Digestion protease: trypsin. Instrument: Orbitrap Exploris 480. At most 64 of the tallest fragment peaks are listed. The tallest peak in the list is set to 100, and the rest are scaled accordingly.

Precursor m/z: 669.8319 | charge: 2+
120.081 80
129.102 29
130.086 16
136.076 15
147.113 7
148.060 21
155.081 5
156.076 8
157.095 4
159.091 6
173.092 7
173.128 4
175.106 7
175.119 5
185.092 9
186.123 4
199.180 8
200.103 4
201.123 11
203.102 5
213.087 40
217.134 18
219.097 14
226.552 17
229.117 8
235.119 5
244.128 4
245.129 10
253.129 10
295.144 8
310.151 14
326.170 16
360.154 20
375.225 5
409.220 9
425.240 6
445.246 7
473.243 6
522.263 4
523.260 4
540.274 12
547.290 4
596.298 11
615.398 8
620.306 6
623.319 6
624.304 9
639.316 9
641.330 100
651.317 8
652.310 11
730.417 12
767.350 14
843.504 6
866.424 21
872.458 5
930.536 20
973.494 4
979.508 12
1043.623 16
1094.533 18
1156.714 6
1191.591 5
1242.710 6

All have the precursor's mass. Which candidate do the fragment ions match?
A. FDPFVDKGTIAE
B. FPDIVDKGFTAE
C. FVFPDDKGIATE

(B)
How many b and y ions match? 6 for A, 12 for B and 3 for C.

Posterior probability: 99%
Marked peaks:
y1+: 148.06
y2+: 219.10
y7+: 767.35
y8+: 866.42
y9+: 979.51
y10+: 1094.53
b2+: 245.13
b3+: 360.15
b4+: 473.24
b8+: 872.46
b11+: 1191.59
b11++: 596.30
a2+: 217.13
a4+: 445.25
int. PDI: 326.17
int. PDIV: 425.24
immonium F: 120.08